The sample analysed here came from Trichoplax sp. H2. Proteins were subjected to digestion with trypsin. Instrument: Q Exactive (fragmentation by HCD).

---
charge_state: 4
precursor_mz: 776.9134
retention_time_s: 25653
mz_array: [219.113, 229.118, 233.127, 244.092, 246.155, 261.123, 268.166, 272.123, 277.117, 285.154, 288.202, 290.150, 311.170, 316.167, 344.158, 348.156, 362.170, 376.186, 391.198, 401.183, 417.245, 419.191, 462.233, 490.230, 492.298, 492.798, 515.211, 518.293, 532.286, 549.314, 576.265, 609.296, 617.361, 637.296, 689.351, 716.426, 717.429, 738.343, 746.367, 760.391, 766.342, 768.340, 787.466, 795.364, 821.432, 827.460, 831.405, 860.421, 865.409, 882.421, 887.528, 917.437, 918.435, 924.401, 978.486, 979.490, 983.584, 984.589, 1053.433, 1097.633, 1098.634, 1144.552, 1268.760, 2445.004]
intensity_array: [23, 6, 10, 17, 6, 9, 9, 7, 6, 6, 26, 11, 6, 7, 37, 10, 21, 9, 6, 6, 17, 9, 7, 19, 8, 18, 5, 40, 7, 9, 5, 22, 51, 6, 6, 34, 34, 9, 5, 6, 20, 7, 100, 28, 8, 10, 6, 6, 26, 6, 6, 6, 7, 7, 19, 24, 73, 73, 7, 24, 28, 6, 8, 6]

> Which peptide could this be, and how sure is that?
1. AFAEAFEVIPYTLAENAGLNPVAVVTELR 99%

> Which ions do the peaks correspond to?
- y7, 787.466
- y9, 983.584
- y9 isotope, 984.589
- y5, 617.361
- y4, 518.293
- int. PYT-H2O, 344.158
- y6, 716.426
- y10 isotope, 1098.634
- b8, 865.409
- y2, 288.202
- y10, 1097.633
- b2, 219.113
- int. PYT, 362.170
- b7, 766.342
- b5, 490.230
- b9, 978.486
- y3, 417.245
- int. EN, 244.092
- b3, 290.150
- int. FAE, 348.156
- int. PY-CO, 233.127
- int. PY, 261.123
- b4, 419.191
- int. FEV, 376.186
- y10 2+, 549.314
- a7, 738.343
- int. PVA, 268.166
- y9 2+, 492.298
- a5, 462.233
- int. AEA, 272.123
- b4-H2O, 401.183
- int. GLN, 285.154
- int. NPV, 311.170
- a4, 391.198
- b6, 637.296
- int. EV, 229.118
- int. FE, 277.117

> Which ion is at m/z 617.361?
m/z 617.361 is y5: the last 5 residues (VTELR), charge 1+.

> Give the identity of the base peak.
For m/z 787.466, the assignment is y7: the last 7 residues (AVVTELR), charge 1+.

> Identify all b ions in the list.
b2, b3, b4, b5, b6, b7, b8 and b9.

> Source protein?
T-complex protein 1 subunit delta (TRIADDRAFT_63418, B3SAB2, Trichoplax adhaerens), residues 446 to 474.